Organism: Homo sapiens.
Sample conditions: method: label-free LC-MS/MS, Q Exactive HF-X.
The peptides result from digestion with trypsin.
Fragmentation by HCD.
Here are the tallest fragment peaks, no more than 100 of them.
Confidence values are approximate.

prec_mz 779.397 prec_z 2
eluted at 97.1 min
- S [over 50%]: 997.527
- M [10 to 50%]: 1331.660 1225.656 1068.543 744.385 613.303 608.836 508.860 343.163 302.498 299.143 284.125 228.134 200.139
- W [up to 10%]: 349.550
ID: NLDFAPGVNMQPVR (0.90)
PTMs: none
Matched intensity: 54%
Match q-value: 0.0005
Precursor neutral mass: 1556.779 Da
Order taken from the database: N1-L2, F4-A5, P6-V8, N9-R14
Assignments: 200.139 a2, 228.134 b2, 343.163 b3, 744.385 y6, 997.527 y9